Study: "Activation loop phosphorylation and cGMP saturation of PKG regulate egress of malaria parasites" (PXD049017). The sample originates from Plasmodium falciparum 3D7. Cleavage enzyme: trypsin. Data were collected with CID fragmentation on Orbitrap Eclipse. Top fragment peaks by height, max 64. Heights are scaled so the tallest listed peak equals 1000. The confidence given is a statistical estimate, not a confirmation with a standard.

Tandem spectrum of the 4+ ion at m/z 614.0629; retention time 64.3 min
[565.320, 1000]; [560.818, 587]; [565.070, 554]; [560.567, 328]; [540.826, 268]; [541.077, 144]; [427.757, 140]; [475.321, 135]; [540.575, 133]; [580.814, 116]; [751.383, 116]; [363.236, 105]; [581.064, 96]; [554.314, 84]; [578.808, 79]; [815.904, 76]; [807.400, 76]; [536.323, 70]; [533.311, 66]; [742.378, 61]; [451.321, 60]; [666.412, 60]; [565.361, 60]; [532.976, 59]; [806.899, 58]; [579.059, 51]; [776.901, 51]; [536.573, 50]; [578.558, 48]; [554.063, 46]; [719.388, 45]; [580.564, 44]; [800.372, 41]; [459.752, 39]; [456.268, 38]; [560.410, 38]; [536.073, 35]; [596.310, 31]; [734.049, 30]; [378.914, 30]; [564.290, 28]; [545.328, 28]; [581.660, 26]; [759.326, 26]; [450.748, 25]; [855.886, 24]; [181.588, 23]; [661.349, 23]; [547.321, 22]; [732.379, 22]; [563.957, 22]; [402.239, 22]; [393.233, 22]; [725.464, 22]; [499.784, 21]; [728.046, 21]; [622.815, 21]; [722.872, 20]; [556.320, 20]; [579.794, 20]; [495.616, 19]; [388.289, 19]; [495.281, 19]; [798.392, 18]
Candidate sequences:
- [TMTpro]-GLLHEGSLS[Phospho]QEDHTNK[TMTpro]	80%
- [TMTpro]-GLLHEGS[Phospho]LSQEDHTNK[TMTpro]	15%
Taxon: Plasmodium falciparum
Assigned peaks for the leading candidate: b4++ at 363.236; y4-H2O++ at 393.233; y4++ at 402.239; b5++ at 427.757; y5-H2O++ at 450.748; y1 at 451.321; b6++ at 456.268; y5++ at 459.752; b2 at 475.321; b7++ at 499.784; b8-H2O++ at 547.321; b8++ at 556.320; a3 at 560.410; y2 at 565.361; y7-NH3++ at 579.794; y8-H3PO4++ at 622.815; y3 at 666.412; b11-H3PO4++ at 719.388; y10-H3PO4++ at 722.872; b4 at 725.464; y11-H3PO4++ at 751.383; b12-H3PO4++ at 776.901; y11++ at 800.372; y12-H3PO4++ at 815.904; y12-H2O++ at 855.886